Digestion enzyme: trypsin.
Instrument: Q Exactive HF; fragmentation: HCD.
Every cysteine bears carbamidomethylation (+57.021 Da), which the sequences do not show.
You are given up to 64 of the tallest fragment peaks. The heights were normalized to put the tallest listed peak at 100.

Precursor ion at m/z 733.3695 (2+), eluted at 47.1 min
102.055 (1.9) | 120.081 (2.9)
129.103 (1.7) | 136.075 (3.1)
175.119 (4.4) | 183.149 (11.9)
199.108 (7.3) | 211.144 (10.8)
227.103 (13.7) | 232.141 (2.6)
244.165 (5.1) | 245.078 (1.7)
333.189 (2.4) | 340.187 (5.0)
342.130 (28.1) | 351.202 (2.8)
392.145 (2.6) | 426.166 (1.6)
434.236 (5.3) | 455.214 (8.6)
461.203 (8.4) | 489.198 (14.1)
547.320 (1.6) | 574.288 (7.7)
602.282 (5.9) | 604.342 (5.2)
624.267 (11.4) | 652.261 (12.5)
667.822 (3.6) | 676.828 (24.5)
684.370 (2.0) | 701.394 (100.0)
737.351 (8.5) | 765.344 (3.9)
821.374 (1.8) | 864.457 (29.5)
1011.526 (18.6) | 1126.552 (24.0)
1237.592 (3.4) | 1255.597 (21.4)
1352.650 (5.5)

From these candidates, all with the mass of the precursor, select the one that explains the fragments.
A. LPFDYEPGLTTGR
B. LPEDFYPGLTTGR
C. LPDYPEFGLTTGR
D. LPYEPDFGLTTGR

B

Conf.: confident, 99%
Assigned peaks: 175.119 y1 | 232.141 y2 | 333.189 y3 | 434.236 y4 | 547.320 y5 | 604.342 y6 | 701.394 y7 | 351.202 y7++ | 864.457 y8 | 1011.526 y9 | 1126.552 y10 | 1255.597 y11 | 1352.650 y12 | 676.828 y12++ | 211.144 b2 | 340.187 b3 | 455.214 b4 | 602.282 b5 | 765.344 b6 | 684.370 y7-NH3 | 1237.592 y11-H2O | 667.822 y12-H2O++ | 183.149 a2 | 574.288 a5 | 737.351 a6 | 199.108 int PE-CO | 227.103 int PE | 245.078 int ED | 342.130 int PED | 392.145 int EDF | 426.166 int DFY | 489.198 int PEDF | 652.261 int PEDFY | 102.055 imm. E | 120.081 imm. F | 136.075 imm. Y